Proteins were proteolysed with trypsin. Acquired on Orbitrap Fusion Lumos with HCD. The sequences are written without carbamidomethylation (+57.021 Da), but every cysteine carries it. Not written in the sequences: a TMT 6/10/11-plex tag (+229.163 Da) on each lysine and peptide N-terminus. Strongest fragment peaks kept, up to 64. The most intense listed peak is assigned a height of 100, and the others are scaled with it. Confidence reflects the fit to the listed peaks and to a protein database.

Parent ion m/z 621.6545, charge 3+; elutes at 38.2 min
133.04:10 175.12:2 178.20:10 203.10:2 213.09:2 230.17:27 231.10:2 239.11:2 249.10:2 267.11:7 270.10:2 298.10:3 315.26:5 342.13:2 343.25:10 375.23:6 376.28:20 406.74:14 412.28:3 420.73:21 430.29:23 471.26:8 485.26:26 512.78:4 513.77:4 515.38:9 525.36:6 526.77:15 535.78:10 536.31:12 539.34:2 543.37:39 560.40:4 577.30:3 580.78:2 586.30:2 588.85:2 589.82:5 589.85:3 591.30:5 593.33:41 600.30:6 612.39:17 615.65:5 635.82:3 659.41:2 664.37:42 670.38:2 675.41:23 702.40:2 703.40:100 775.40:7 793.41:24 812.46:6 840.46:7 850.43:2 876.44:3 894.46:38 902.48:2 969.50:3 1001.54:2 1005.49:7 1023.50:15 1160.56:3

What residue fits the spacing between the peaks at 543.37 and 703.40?
The gap is 160.03, which matches cysteine (C) with carbamidomethylation, residue mass 160.03.

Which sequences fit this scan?
ISICHETEAGCK (prob. 99%)

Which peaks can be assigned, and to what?
376.28: y1; 536.31: y2; 593.33: y3; 664.37: y4; 793.41: y5; 894.46: y6; 1023.50: y7; 1160.56: y8; 580.78: y8^2; 343.25: b1; 430.29: b2; 543.37: b3; 703.40: b4; 840.46: b5; 420.73: b5^2; 969.50: b6; 485.26: b6^2; 535.78: b7^2; 600.30: b8^2; 635.82: b9^2; 775.40: y5-H2O; 876.44: y6-H2O; 1005.49: y7-H2O; 412.28: b2-H2O; 525.36: b3-H2O; 526.77: b7-H2O^2; 591.30: b8-H2O^2; 315.26: a1; 515.38: a3; 675.41: a4; 812.46: a5; 615.65: precursor-H2O^3; 203.10: internal ET-CO; 213.09: internal ET-H2O; 231.10: internal ET; 239.11: internal HE-CO; 249.10: internal HE-H2O; 267.11: internal HE; 270.10: internal CH-CO; 298.10: internal CH; 133.04: C(cam) immonium; 230.17: tag ion

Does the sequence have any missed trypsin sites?
No.

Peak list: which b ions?
b1, b2, b3, b4, b5, b6, b7, b8 and b9.